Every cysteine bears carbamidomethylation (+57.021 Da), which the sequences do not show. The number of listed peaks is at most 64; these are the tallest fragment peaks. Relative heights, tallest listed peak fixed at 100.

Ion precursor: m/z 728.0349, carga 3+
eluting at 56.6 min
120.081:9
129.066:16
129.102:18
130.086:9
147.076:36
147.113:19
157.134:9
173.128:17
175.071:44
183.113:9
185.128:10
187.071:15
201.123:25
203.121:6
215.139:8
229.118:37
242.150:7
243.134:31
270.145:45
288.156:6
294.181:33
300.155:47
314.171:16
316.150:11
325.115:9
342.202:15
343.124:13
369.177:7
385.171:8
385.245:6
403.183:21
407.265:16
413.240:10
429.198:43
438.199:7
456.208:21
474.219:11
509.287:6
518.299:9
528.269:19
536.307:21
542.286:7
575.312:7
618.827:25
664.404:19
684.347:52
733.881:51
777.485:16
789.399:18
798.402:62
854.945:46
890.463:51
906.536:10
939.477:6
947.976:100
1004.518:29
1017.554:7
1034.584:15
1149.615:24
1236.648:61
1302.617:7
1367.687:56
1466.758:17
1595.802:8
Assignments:
147.11: y1+ +K
294.18: y2+ +F
407.27: y3+ +L
536.31: y4+ +E
664.40: y5+ +K
777.49: y6+ +L
906.54: y7+ +E
1034.58: y8+ +Q
1149.62: y9+ +D
575.31: y9++
1236.65: y10+ +S
618.83: y10++
1367.69: y11+ +M
684.35: y11++
1466.76: y12+ +V
733.88: y12++
1595.80: y13+ +E
798.40: y13++
854.95: y14++ +L
890.46: y15++ +A
947.98: y16++ +D
1004.52: y17++ +I
175.07: b2+ +SS
288.16: b3+ +I
403.18: b4+ +D
474.22: b5+ +A
129.10: y1-H2O+
130.09: y1-NH3+
518.30: y4-H2O+
1017.55: y8-NH3+
509.29: y8-NH3++
789.40: y13-H2O++
270.15: b3-H2O+
385.17: b4-H2O+
456.21: b5-H2O+
147.08: a2+
157.13: int(AL-CO)
173.13: int(SI-CO)
183.11: int(SI-H2O)
185.13: int(AL)
187.07: int(DA)
201.12: int(SI)
215.14: int(LE-CO)
229.12: int(ID)
243.13: int(LE)
300.16: int(IDA)
314.17: int(ALE)
316.15: int(SID)
342.20: int(LEV)
413.24: int(IDAL)
429.20: int(DALE)
120.08: Imm-F
Putative peptide: SSIDALEVMSDQELKELFK
Match confidence: secure
Modifications: none
Molecular formula: C95H156N22O34S
Calculated mass: 2181.0875 Da
Mass error: -2.1 ppm
From protein: Tyrosine--tRNA ligase, mitochondrial (YARS2, Q9Y2Z4)
Residues: 376-394
Neutral mass: 2181.083 Da
Residues the ladder does not order: none

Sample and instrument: Sample origin: Homo sapiens. Frag. method: HCD.